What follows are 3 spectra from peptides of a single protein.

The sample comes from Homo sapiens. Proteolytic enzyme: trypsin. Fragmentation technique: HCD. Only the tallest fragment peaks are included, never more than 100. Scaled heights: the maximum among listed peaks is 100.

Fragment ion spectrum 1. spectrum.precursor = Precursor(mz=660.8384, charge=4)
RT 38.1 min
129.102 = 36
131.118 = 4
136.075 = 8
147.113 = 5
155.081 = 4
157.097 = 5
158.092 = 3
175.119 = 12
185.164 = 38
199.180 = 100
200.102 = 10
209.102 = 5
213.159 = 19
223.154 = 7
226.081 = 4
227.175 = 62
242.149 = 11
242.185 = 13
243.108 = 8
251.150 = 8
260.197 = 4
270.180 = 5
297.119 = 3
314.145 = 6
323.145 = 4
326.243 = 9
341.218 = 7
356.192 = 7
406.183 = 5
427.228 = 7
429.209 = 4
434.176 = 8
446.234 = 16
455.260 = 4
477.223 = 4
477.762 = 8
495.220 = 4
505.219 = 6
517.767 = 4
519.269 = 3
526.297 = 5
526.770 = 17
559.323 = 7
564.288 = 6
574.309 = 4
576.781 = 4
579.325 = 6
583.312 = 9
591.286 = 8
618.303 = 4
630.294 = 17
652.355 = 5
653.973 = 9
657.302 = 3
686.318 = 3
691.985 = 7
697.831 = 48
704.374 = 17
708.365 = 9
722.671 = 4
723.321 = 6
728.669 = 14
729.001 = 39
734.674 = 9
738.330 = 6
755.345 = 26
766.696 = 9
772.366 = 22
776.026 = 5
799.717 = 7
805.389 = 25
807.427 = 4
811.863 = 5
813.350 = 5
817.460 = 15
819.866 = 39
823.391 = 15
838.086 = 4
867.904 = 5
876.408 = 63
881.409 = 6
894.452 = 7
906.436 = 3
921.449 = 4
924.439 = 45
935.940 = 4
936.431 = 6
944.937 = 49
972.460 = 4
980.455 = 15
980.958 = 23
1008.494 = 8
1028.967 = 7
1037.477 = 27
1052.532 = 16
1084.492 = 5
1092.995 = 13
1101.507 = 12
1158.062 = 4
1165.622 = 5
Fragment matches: 175.119: y1+ +R; 446.234: y4+ +PSS; 559.323: y5+ +L; 576.781: y9++; 697.831: y12++ +AGN; 755.345: y13++ +D; 819.866: y14++ +E; 876.408: y15++ +L; 944.937: y16++ +H; 630.294: y16+++; 980.455: y17++ +A; 653.973: y17+++; 1037.477: y18++ +N; 691.985: y18+++; 1101.507: y19++ +Q; 734.674: y19+++; 772.366: y20+++ +I; 805.389: y21+++ +V; 227.175: b2+ +IL; 326.243: b3+ +V; 158.092: y1-NH3+; 429.209: y4-NH3+; 972.460: y8-NH3+; 935.940: y16-H2O++; 936.431: y16-NH3++; 1028.967: y18-NH3++; 1092.995: y19-NH3++; 199.180: a2+; 185.164: internal LV-CO; 209.102: internal AH; 213.159: internal LV; 223.154: internal HL-CO; 242.149: internal IQ; 243.108: internal QN; 251.150: internal HL; 314.145: internal QNA; 323.145: internal NAH; 341.218: internal VIQ; 356.192: internal IQN; 427.228: internal IQNA; 455.260: internal VIQN; 495.220: internal HLED; 136.075: imm. Y; 980.958: y17++ M+1
Shortlist:
* ILVIQNAHLEDAGNYNC[Carbamidomethyl]RLPSSR (0.99)

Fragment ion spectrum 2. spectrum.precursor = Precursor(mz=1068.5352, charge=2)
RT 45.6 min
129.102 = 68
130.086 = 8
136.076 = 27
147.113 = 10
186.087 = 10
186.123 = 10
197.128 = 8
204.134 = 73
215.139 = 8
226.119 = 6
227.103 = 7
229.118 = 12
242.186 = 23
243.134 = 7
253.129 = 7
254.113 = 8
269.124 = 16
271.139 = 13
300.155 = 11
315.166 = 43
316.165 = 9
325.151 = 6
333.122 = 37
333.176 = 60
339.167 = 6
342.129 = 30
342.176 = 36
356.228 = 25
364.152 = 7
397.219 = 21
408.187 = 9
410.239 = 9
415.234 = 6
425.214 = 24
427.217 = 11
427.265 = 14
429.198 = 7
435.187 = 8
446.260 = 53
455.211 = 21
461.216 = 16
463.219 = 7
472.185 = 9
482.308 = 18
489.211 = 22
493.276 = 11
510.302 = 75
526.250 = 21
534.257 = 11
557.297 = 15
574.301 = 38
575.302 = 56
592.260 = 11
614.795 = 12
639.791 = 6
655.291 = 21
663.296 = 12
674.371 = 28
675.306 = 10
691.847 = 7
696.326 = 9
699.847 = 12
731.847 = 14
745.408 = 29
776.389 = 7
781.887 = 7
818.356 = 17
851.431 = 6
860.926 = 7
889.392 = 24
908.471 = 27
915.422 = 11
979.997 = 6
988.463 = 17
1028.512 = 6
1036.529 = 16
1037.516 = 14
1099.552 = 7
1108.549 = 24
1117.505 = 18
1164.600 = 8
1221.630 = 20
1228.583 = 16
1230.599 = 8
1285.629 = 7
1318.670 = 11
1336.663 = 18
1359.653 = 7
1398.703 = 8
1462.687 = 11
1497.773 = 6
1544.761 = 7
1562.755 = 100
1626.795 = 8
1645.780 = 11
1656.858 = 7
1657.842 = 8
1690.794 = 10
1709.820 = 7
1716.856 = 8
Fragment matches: 147.113: y1+ +K; 204.134: y2+ +G; 333.176: y3+ +E; 446.260: y4+ +I; 575.302: y5+ +E; 674.371: y6+ +V; 745.408: y7+ +A; 908.471: y8+ +Y; 1037.516: y9+ +E; 1108.549: y10+ +A; 1221.630: y11+ +I; 1336.663: y12+ +D; 1562.755: y14+ +PE; 781.887: y14++; 242.186: b2+ +IK; 356.228: b3+ +N; 427.265: b4+ +A; 574.301: b5+ +M[Oxidation]; 915.422: b8+ +PED; 1028.512: b9+ +I; 1099.552: b10+ +A; 1228.583: b11+ +E; 614.795: b11++; 696.326: b12++ +Y; 1462.687: b13+ +A; 731.847: b13++; 1690.794: b15+ +VE; 129.102: y1-H2O+; 130.086: y1-NH3+; 186.123: y2-H2O+; 315.166: y3-H2O+; 557.297: y5-H2O+; 410.239: b4-NH3+; 510.302: b5-CH4SO+; 1626.795: b15-CH4SO+; 1036.529: precursor-CH4SO++; 186.087: internal NA; 215.139: internal EI-CO; 227.103: internal PE; 229.118: internal DI; 243.134: internal EI; 300.155: internal DIA; 333.122: internal NAM[Oxidation]; 342.129: internal PED; 364.152: internal AEY; 429.198: internal EDIA; 435.187: internal AEYA; 455.211: internal PEDI; 461.216: internal KNAM[Oxidation]; 463.219: internal EYAV; 526.250: internal PEDIA; 655.291: internal PEDIAE; 136.076: imm. Y
Shortlist:
* IKNAM[Oxidation]PEDIAEYAVEIEGK (0.99)

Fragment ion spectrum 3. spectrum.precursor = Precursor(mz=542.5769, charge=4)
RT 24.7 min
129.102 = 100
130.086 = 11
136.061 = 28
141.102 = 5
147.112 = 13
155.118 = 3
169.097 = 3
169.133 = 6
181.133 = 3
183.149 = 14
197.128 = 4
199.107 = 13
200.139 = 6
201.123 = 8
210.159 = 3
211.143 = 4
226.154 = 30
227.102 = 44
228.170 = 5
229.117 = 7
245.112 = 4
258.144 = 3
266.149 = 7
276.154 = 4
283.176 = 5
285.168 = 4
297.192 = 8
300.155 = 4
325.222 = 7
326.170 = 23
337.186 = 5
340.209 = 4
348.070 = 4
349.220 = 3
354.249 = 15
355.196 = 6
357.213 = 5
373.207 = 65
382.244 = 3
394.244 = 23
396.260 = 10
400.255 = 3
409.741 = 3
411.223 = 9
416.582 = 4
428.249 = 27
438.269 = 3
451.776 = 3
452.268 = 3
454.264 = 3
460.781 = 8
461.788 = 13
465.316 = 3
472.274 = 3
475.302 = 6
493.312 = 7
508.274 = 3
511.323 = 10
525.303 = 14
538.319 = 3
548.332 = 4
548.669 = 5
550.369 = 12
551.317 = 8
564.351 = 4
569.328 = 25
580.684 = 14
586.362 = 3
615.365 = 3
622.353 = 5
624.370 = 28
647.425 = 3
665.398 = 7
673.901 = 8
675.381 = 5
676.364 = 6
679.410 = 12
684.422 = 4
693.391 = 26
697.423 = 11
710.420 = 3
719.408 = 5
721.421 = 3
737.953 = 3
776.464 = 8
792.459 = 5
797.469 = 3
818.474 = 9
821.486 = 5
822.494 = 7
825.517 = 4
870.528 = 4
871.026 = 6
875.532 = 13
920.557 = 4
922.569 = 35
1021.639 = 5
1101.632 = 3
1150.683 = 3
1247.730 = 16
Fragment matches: 147.112: y1+ +K; 276.154: y2+ +E; 373.207: y3+ +P; 472.274: y4+ +V; 569.328: y5+ +P; 285.168: y5++; 697.423: y6+ +K; 825.517: y7+ +K; 922.569: y8+ +P; 461.788: y8++; 1021.639: y9+ +V; 511.323: y9++; 1150.683: y10+ +E; 1247.730: y11+ +P; 624.370: y11++; 416.582: y11+++; 673.901: y12++ +V; 737.953: y13++ +K; 548.332: y15+++ +PA; 870.528: y16++ +P; 580.684: y16+++; 228.170: b2+ +KV; 357.213: b3+ +E; 428.249: b4+ +A; 525.303: b5+ +P; 622.353: b6+ +P; 693.391: b7+ +A; 821.486: b8+ +K; 920.557: b9+ +V; 460.781: b9++; 129.102: y1-H2O+; 130.086: y1-NH3+; 258.144: y2-H2O+; 355.196: y3-H2O+; 454.264: y4-H2O+; 551.317: y5-H2O+; 679.410: y6-H2O+; 340.209: y6-H2O++; 615.365: y11-H2O++; 210.159: b2-H2O+; 211.143: b2-NH3+; 411.223: b4-NH3+; 508.274: b5-NH3+; 675.381: b7-H2O+; 676.364: b7-NH3+; 451.776: b9-H2O++; 452.268: b9-NH3++; 400.255: a4+; 665.398: a7+; 538.319: precursor-NH3++++; 141.102: internal AP-CO; 169.097: internal AP; 169.133: internal VP-CO; 197.128: internal VP; 199.107: internal PE-CO; 200.139: internal AK; 201.123: internal VE-CO; 226.154: internal PK; 227.102: internal PE; 229.117: internal VE; 266.149: internal APP; 297.192: internal PAK; 300.155: internal VEA; 325.222: internal KVP; 326.170: internal VPE; 337.186: internal APPA; 354.249: internal PKK; 394.244: internal PPAK; 396.260: internal PAKV; 493.312: internal PPAKV; 550.369: internal PKKPV; 647.425: internal PKKPVP; 548.669: y15+++ M+1; 871.026: y16++ M+1
Shortlist:
* KVEAPPAKVPEVPKKPVPEK (0.99)

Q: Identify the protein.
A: Titin (TTN, Q8WZ42).